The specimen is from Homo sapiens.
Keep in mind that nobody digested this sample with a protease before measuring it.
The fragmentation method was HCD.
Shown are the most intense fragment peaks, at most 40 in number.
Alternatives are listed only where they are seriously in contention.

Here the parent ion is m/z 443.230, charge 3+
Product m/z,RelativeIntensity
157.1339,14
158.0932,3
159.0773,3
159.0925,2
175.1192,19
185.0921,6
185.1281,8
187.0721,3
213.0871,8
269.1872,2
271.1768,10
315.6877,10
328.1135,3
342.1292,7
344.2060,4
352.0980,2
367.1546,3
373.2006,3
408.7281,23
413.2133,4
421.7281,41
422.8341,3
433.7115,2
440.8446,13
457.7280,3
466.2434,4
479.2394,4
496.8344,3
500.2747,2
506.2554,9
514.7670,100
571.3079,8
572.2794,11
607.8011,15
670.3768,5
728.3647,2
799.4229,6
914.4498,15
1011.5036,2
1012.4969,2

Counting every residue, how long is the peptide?
11 residues long.

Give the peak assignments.
157.1339 a2; 159.0773 internal AD-CO; 159.0925 immonium W; 185.0921 internal DP-CO; 185.1281 b2; 187.0721 internal AD; 213.0871 internal DP; 328.1135 internal DPD; 342.1292 internal PDE; 344.2060 y5^2; 408.7281 y6^2; 457.7280 y7-NH3^2; 466.2434 y7^2; 500.2747 y3-NH3; 506.2554 y8-NH3^2; 514.7670 y8^2; 571.3079 y4-NH3; 572.2794 y9^2; 607.8011 y10^2; 670.3768 y5-NH3; 799.4229 y6-NH3; 914.4498 y7-NH3; 1011.5036 y8-NH3

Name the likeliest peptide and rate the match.
LADPDEVARRW
Certainty: near certain
Competing matches: nothing close

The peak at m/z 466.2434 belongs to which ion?
What appears at m/z 466.2434 is y7^2, namely the last 7 residues (DEVARRW), charge 2+.

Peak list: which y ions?
y5, y6, y7, y8, y9 and y10.

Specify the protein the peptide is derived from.
Protein C-ets-2 (ETS2, P15036), residues 393 to 403.